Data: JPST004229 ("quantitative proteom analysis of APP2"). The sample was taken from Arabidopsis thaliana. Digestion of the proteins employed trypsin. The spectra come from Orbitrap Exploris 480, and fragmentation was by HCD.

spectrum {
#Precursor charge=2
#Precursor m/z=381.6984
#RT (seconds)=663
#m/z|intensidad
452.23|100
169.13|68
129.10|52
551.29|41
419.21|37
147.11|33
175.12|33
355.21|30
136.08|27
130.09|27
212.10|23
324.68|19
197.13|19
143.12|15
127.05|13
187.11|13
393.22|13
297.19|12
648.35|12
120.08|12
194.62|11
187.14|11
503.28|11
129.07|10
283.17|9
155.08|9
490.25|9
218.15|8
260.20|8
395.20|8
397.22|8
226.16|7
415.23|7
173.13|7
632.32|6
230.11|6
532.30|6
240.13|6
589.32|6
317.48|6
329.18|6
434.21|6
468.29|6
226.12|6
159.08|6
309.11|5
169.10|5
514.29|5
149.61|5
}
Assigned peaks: Y immonium at 136.08, y1 at 175.12, b3 at 212.10, y6 2+ at 324.68, y3 at 395.20, y4-H2O at 434.21, y4 at 452.23, y5 at 551.29, y6 at 648.35
Peptide: GGPVGGYR (99%)
Modifications: none; Molecular formula: C33H51N11O10; Calculated mass: 761.3820 Da; Intensity explained: 33%; Backbone bonds with an ion: 5 of 7; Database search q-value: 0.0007; Neutral mass: 761.382 Da; Order not shown by the fragments: G6-Y7